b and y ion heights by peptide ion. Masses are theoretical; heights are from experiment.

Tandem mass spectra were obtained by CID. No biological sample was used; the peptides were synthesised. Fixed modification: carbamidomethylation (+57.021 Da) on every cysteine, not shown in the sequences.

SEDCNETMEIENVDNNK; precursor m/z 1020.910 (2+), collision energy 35
332.11 1 b3
375.20 14 y3
473.24 6 y8++
490.23 47 y4
492.14 4 b4
589.29 18 y5
603.28 1 y10++
606.18 8 b5
653.80 1 y11++
703.34 58 y6
718.32 11 y12++
735.23 17 b6
775.34 2 y13++
832.38 100 y7
836.27 11 b7
855.36 24 y14++
912.87 26 y15++
945.46 81 y8
967.31 25 b8
977.39 19 y16++
1074.51 53 y9
1096.36 18 b9
1205.55 38 y10
1209.44 20 b10
1306.59 52 y11
1338.48 24 b11
1435.64 14 y12
1452.53 13 b12
1549.68 9 y13
1551.59 43 b13
1666.62 10 b14
1780.66 2 b15
1894.71 6 b16

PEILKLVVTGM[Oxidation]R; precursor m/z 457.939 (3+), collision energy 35
175.12 4 y1
190.09 1 y3++
227.10 27 b2
240.62 3 y4++
290.15 5 y5++
291.19 1 b5++
322.15 4 y2
340.19 22 b3
347.73 9 b6++
379.18 27 y3
396.23 5 y7++
397.26 31 b7++
446.80 15 b8++
453.27 2 b4
480.22 63 y4
497.32 7 b9++
516.82 9 y9++
525.83 1 b10++
573.36 100 y10++
579.29 65 y5
581.37 23 b5
599.35 1 b11++
637.88 43 y11++
678.36 15 y6
694.45 10 b6
791.44 6 y7
793.52 7 b7
892.59 2 b8
919.54 1 y8
993.63 1 b9
1032.62 1 y9
1050.66 1 b10

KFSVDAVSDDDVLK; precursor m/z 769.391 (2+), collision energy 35
260.20 11 y2
276.17 11 b2
359.27 17 y3
363.20 5 b3
374.21 1 b7++
396.19 1 y7++
462.27 10 b4
474.29 27 y4
475.23 6 b9++
481.25 1 y9++
577.30 47 b5
588.29 2 y11++
589.32 49 y5
590.26 13 b11++
639.80 6 b12++
648.34 15 b6
696.34 3 b13++
704.35 19 y6
705.34 17 y13++
747.40 54 b7
791.38 94 y7
834.44 10 b8
890.45 53 y8
949.46 34 b9
961.48 100 y9
1064.49 26 b10
1076.51 77 y10
1175.58 22 y11
1179.52 44 b11
1262.61 70 y12
1278.58 34 b12
1391.67 33 b13
1409.68 55 y13